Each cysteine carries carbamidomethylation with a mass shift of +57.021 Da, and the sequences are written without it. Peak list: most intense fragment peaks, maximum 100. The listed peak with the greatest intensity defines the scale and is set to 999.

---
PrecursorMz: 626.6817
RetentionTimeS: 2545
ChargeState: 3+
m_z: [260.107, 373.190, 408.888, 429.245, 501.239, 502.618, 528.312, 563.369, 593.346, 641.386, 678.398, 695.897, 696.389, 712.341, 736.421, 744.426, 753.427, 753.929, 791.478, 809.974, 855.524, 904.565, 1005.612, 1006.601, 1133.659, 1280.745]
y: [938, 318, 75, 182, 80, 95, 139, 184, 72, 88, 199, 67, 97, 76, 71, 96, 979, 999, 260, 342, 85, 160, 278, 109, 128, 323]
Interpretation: MQLPQFQTLIDIFKR
ID confidence: high, 99%
Formula: C87H140N22O22S
Mass error: -0.0 ppm
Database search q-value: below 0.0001
Observed mass: 1877.023 Da
Fragment annotation: b2+ 260.107 | b3+ 373.190 | y12+++ 502.618 | y4+ 563.369 | y5+ 678.398 | y11-H2O++ 695.897 | y11-NH3++ 696.389 | y12-H2O++ 744.426 | y12++ 753.427 | y12++ 13C 753.929 | y6+ 791.478 | y13++ 809.974 | y7+ 904.565 | y8+ 1005.612 | y9+ 1133.659 | y10+ 1280.745

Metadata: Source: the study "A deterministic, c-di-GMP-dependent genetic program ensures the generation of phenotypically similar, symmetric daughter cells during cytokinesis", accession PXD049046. In terms of species, the sample is from Myxococcus xanthus. Sample details: material: cells; treatment: biotin 100 µM and cephalexin 35 µg/ml; time: 4 h; medium: 1% CTT liquid medium; extract: streptavidin enrichment of biotinylated proteins, on-bead tryptic digest. Proteins were digested with trypsin. Instrument used: Orbitrap Exploris 480. Fragmentation used: HCD.